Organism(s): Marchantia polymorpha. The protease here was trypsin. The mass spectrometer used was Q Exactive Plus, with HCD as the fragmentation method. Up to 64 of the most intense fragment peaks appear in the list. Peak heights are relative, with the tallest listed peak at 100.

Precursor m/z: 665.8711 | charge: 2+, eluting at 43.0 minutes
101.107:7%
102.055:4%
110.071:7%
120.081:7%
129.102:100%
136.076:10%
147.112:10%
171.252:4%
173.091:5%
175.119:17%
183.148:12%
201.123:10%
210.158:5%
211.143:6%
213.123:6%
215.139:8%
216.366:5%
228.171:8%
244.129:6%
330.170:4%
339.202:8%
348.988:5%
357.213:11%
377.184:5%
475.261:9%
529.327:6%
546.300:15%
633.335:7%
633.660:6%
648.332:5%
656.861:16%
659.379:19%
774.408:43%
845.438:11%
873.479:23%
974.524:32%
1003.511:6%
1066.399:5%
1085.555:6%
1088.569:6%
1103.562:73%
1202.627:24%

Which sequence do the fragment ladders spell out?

The neutral mass is 1329.728 Da for the 2+ precursor at m/z 665.8711.

Beginning at water plus a proton (19.018), read the y ions from the C-terminus:
y1 175.119: +156.101 = R
y? 475.261: +300.142 = a gap, perhaps H + Y, or N + W
y? 546.300: +71.039 = A
y? 659.379: +113.079 = L/I
y? 774.408: +115.029 = D
y? 873.479: +99.071 = V
y? 974.524: +101.045 = T
y? 1103.562: +129.038 = E
y? 1202.627: +99.065 = V
From the end of the y ladder to the whole peptide (MH+): 128.11 = K

In the b series, reading runs from the N-terminus and begins at a proton (1.007):
b2 228.171: +227.164 = a gap, perhaps K + V
b3 357.213: +129.042 = E

Putting the steps together: KVETVDLA<gap 300.142>R. This is not a full sequence. Each L may be isoleucine.

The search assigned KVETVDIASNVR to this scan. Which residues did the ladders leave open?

SNV weighs 300.143, for the gap of 300.142.
Whole peptide: calculated 1329.725 Da, measured 1329.728.

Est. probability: 0.99
Identified fragments:
  101.107 a1
  102.055 Imm-E
  175.119 y1
  201.123 internal TV
  210.158 b2-H2O
  211.143 b2-NH3
  228.171 b2
  339.202 b3-H2O
  357.213 b3
  475.261 y4
  546.300 y5
  656.861 precursor-H2O++
  659.379 y6
  774.408 y7
  873.479 y8
  974.524 y9
  1085.555 y10-H2O
  1103.562 y10
  1202.627 y11